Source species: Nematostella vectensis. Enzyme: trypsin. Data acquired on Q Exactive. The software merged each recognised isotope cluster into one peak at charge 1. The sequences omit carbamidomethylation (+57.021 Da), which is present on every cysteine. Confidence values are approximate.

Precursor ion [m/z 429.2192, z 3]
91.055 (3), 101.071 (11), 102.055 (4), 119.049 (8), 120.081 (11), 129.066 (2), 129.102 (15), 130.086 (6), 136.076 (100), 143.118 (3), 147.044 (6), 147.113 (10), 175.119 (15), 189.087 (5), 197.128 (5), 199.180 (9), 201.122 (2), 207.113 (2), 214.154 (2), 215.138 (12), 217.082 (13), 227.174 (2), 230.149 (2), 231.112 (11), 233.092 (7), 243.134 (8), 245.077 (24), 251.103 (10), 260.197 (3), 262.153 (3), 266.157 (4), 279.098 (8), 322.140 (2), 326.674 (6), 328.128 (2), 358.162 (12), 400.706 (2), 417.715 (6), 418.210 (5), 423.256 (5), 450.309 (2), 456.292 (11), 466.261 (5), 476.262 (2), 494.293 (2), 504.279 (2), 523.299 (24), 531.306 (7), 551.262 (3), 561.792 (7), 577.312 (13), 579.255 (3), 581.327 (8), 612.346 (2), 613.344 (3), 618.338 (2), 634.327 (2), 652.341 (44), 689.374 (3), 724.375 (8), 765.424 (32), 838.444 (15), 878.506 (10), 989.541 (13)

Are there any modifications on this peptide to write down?
Nope.

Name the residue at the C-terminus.
Arginine (R).

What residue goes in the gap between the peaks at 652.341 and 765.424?
The observed gap, 113.083, agrees with the residue mass of leucine or isoleucine (L/I), 113.084.

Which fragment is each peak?
| m/z | ion |
|---|---|
| 175.12 | y_1 |
| 523.30 | y_4 |
| 262.15 | y_4 2+ |
| 652.34 | y_5 |
| 326.67 | y_5 2+ |
| 765.42 | y_6 |
| 878.51 | y_7 |
| 504.28 | y_8 2+ |
| 561.79 | y_9 2+ |
| 279.10 | b_2 |
| 634.33 | y_5-H2O |
| 989.54 | y_8-H2O |
| 251.10 | a_2 |
| 199.18 | LI-CO internal |
| 215.14 | EL-CO internal |
| 217.08 | DE-CO internal |
| 227.17 | LI internal |
| 243.13 | EL internal |
| 245.08 | DE internal |
| 358.16 | DEL internal |
| 102.06 | immonium E |
| 136.08 | immonium Y |

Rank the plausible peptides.
YDELIEGYKR
Match probability: 0.99

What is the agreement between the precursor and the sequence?
Calculated m/z: 429.2189; error: +0.6 ppm.

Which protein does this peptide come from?
Asparagine--tRNA ligase, cytoplasmic (NEMVEDRAFT_v1g184858, A7S2H8), residues 498 to 507; number of other genes with the same peptide: 1.

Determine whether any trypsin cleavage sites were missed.
Missed sites: 1, after K9.